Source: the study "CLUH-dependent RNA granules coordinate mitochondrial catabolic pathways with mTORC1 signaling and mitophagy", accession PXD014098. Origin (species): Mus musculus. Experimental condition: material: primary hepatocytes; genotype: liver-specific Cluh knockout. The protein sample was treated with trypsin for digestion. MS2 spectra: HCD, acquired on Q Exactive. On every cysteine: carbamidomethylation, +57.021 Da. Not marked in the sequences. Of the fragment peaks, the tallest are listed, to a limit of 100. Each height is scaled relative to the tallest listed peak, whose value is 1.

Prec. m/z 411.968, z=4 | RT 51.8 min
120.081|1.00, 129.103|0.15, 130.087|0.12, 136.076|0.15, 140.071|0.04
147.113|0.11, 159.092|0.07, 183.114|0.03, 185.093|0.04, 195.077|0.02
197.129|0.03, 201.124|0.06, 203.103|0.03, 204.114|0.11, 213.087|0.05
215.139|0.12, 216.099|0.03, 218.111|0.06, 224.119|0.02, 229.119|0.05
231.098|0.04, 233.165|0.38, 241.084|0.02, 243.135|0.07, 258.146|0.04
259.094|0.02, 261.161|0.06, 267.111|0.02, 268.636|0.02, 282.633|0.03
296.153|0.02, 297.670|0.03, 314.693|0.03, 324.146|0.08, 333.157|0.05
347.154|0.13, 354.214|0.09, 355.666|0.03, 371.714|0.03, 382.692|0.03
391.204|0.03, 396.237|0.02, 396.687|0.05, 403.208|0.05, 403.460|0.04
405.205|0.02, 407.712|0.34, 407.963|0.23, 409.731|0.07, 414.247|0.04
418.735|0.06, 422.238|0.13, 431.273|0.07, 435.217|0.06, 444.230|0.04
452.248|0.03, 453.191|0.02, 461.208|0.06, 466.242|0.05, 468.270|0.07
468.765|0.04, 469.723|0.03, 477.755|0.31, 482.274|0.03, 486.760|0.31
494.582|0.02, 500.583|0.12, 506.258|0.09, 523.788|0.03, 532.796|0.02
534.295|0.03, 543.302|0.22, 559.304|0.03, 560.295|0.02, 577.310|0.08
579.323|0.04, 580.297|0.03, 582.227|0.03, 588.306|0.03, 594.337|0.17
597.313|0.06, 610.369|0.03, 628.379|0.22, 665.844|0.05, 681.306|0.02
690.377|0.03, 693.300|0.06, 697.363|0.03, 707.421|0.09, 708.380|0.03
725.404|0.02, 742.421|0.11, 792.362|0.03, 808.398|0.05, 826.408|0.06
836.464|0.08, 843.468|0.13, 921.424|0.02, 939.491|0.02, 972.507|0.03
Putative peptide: KWHEEVEIYRQK
Chance of being right: 99%
Close rivals: none close
Elemental formula: C75H113N21O21
Monoisotopic mass: 1643.8420 Da
Cleavages seen: 10 of 11
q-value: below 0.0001
Source protein: Apolipoprotein A-I (APOA1, P15497)
Protein positions: 130-141
Neutral mass: 1643.843 Da
Fragment assignments: 129.10 y1-H2O | 130.09 y1-NH3 | 136.08 immonium Y | 147.11 y1 | 159.09 immonium W | 218.11 b3-NH3(2+) | 258.15 y2-NH3 | 282.63 b4-NH3(2+) | 297.67 y4(2+) | 347.15 b5-NH3(2+) | 354.21 y5(2+) | 355.67 b5(2+) | 396.69 b6-NH3(2+) | 405.21 b6(2+) | 407.71 p-NH3(4+) | 407.96 p-NH3(4+)+i | 409.73 y6-H2O(2+) | 414.25 y3-NH3 | 418.74 y6(2+) | 431.27 y3 | 435.22 b3-NH3 | 444.23 y10(3+) | 453.19 internal WHE | 461.21 b7-NH3(2+) | 468.27 y7(2+) | 469.72 b7(2+) | 506.26 y11(3+) | 523.79 y8-H2O(2+) | 532.80 y8(2+) | 577.31 y4-NH3 | 588.31 y9-H2O(2+) | 594.34 y4 | 597.31 y9(2+) | 665.84 y10(2+) | 693.30 b5-NH3 | 707.42 y5 | 792.36 b6-NH3 | 836.46 y6
Looks chimeric with: FLETNPRVEK (3+), giving 261.16 b2 | 628.38 y5 | 742.42 y6 | 843.47 y7 | 972.51 y8